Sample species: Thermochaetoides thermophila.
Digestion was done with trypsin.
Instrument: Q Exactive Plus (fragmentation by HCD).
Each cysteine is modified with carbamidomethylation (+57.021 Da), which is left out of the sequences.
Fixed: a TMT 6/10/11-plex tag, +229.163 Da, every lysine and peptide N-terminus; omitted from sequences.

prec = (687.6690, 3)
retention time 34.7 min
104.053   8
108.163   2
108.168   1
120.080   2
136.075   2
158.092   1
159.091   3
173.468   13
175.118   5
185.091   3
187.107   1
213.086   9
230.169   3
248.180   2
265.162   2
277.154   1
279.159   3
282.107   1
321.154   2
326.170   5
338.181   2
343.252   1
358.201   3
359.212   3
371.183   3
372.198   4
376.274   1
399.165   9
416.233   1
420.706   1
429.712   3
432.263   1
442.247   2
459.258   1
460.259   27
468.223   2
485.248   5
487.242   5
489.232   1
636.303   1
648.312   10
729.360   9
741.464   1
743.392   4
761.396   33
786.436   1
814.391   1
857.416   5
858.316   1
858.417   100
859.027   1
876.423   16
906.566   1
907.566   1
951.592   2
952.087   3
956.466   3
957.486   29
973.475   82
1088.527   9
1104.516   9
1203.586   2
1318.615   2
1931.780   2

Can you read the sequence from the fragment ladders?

The uncharged mass of the precursor at m/z 687.6690 (3+) is 2059.985 Da.

The y series is read from the C-terminus and starts from water plus a proton (19.018):
y1 175.118: +156.100 = R
y2 338.181: +163.063 = Y
y3 485.248: +147.067 = F
y4 648.312: +163.064 = Y
y5 761.396: +113.084 = L/I
y6 876.423: +115.027 = D
y7 973.475: +97.052 = P
y8 1104.516: +131.041 = M
y9 1203.586: +99.070 = V
y10 1318.615: +115.029 = D
How far from the last y ion to MH+? 742.38 = an unread stretch

Start at 1.007 (a proton) and follow the b series from the N-terminus:
b1 359.212: +358.205 = E with the terminal +229.16
b2 460.259: +101.047 = T
b4 743.392: +283.133 = a gap that fits P + W (order open)
b5 858.417: +115.025 = D
b6 957.486: +99.069 = V
b7 1088.527: +131.041 = M

Combined: ET<gap 283.133>DVMPDLYFYR. These steps give only the mass of each gap. Read L as L or I.

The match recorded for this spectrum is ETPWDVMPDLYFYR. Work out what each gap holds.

The gap of 283.133 is PW, calculated 283.132.
The whole peptide comes to 2059.992 Da, against 2059.985 measured.

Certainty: almost certain
Peak labels: b5+ 858.417, y7+ 973.475, y5+ 761.396, b6+ 957.486, b2+ 460.259, y6+ 876.423, y4+ 648.312, y8+ 1104.516, internal PD 213.086, internal PWD 399.165, b7+ 1088.527, imm M 104.053, y1+ 175.118, internal PDL 326.170, y7++ 487.242, y3+ 485.248, b4+ 743.392, y6-H2O++ 429.712, b1+ 359.212, cleaved tag 230.169, internal PD-CO 185.091, imm W 159.091, y3-NH3+ 468.223, y2+ 338.181, y9+ 1203.586, b2-H2O+ 442.247, y10+ 1318.615, y2-NH3+ 321.154, imm Y 136.075, imm F 120.080, a2+ 432.263, internal PDLYF 636.303, y1-NH3+ 158.092, internal PDLY 489.232, internal LY 277.154